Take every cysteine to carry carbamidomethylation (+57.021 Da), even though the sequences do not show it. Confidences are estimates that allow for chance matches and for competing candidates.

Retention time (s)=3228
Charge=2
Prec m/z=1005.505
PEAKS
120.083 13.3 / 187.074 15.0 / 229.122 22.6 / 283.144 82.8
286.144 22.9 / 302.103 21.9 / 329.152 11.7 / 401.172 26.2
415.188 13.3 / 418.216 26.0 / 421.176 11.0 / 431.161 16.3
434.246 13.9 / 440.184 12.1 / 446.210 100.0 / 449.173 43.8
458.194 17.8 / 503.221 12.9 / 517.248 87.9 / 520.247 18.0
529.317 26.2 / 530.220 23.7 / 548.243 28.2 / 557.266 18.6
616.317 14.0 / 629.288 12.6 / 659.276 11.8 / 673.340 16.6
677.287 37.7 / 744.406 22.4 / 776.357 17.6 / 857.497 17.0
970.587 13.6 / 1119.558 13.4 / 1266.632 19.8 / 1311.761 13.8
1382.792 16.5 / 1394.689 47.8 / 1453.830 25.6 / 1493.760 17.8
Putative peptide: [Delta:H(2)C(2)]-AGQYAVGAFNTNNLEWTK
Probability: 40%
Could also be: nothing close
Neutral mass: 2008.995 Da
Peak annotations: F immonium = 120.083, b3 = 283.144, a4 = 418.216, y3 = 434.246, b4 = 446.210, b5 = 517.248, b6 = 616.317, b7 = 673.340, y9 = 1119.558, y10 = 1266.632, y12 = 1394.689, y13 = 1493.760

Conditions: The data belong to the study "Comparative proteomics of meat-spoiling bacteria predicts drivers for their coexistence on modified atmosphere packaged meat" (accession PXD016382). Conditions of this sample: material: bacterial cells; medium: meat simulation medium; time: exponential growth phase. Proteins were digested with trypsin. These are HCD spectra acquired on Q Exactive HF-X.